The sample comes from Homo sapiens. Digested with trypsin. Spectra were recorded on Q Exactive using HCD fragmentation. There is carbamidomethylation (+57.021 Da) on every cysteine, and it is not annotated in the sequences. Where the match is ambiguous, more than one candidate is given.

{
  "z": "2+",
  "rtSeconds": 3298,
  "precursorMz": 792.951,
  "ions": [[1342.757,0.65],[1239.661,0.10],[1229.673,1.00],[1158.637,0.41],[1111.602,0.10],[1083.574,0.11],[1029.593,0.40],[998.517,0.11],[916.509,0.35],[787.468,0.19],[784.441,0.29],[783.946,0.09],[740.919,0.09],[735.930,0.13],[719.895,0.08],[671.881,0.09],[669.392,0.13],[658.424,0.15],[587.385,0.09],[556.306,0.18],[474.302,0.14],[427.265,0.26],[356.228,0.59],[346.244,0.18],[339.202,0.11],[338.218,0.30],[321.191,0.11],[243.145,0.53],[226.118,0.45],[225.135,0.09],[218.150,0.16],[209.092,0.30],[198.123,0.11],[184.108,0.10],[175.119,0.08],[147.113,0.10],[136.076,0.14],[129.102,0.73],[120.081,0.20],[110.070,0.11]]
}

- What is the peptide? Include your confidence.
    NKLAELEEALQKAK	high

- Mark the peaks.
  129.102 y1-H2O; 147.113 y1; 218.150 y2; 225.135 b2-H2O; 226.118 b2-NH3; 243.145 b2; 338.218 b3-H2O; 339.202 b3-NH3; 346.244 y3; 356.228 b3; 427.265 b4; 474.302 y4; 556.306 b5; 587.385 y5; 658.424 y6; 669.392 b6; 671.881 y12^2; 719.895 b13^2; 735.930 y13^2; 783.946 precursor-H2O^2; 784.441 precursor-NH3^2; 787.468 y7; 916.509 y8; 998.517 b9; 1029.593 y9; 1111.602 b10; 1158.637 y10; 1229.673 y11; 1239.661 b11; 1342.757 y12

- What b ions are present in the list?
  b2, b3, b4, b5, b6, b9, b10, b11 and b13.

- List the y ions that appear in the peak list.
  y1, y2, y3, y4, y5, y6, y7, y8, y9, y10, y11, y12 and y13.

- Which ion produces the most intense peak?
  The peak at m/z 1229.673 belongs to y11, i.e. the last 11 residues (AELEEALQKAK), charge 1+.